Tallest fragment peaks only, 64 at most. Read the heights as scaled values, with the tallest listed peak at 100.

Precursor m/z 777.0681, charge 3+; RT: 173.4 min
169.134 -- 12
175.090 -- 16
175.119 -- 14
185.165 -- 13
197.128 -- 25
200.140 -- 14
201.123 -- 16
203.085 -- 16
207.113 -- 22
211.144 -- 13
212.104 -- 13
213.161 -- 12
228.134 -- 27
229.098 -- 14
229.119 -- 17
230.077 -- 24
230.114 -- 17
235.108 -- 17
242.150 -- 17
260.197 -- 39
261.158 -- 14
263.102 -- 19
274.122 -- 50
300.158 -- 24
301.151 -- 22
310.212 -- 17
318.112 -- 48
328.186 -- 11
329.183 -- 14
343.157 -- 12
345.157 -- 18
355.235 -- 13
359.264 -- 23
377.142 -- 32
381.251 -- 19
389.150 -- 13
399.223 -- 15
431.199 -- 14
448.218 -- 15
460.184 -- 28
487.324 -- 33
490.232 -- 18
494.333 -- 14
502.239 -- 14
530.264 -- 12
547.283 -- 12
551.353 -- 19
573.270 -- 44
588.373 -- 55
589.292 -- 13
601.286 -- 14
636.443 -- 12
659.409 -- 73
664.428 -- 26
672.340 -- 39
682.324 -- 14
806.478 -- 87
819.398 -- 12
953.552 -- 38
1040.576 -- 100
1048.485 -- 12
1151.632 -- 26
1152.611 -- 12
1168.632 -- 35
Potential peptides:
1. AAMADLVFDNLQSFFATGAVLK | secure
Modified residues: none; Calculated monoisotopic mass: 2328.1824 Da; Mass error: +0.0 ppm; Bonds covered: 16 of 21; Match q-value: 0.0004; Protein's organism: Cupriavidus metallidurans; Residues the ladder does not order: A1-M3, D9-N10, G18-A19, L21-K22
Explained peaks: 175.090 [int(AM-CO)] | 185.165 [int(LV-CO)] | 200.140 [int(NL-CO)] | 201.123 [int(DL-CO)] | 203.085 [int(AM)] | 207.113 [int(SF-CO)] | 212.104 [int(ATG-H2O)] | 213.161 [int(LV)] | 228.134 [int(NL)] | 229.119 [int(DL)] | 230.077 [int(DN)] | 230.114 [int(ATG)] | 235.108 [int(SF)] | 242.150 [int(LQ)] | 260.197 [y2] | 263.102 [int(FD)] | 274.122 [b3] | 301.151 [int(ATGA)] | 318.112 [int(MAD)] | 328.186 [int(DLV)] | 329.183 [int(LQS)] | 345.157 [b4] | 359.264 [y3] | 377.142 [int(FDN)] | 389.150 [int(AMAD)] | 399.223 [int(ADLV)] | 431.199 [int(MADL)] | 460.184 [b5] | 487.324 [y5] | 490.232 [int(FDNL)] | 573.270 [b6] | 588.373 [y6] | 659.409 [y7] | 672.340 [b7] | 806.478 [y8] | 819.398 [b8] | 953.552 [y9] | 1040.576 [y10] | 1048.485 [b10] | 1168.632 [y11]

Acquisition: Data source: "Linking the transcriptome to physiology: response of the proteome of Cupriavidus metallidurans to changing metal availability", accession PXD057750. This one is from Cupriavidus metallidurans CH34. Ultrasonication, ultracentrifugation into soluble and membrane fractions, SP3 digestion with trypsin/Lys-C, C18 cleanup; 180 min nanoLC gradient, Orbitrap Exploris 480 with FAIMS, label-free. Conditions of this sample: medium: Tris-buffered mineral salt medium with sodium gluconate. Proteins were proteolysed with trypsin. Spectra were acquired by HCD fragmentation; the instrument was Orbitrap Exploris 480.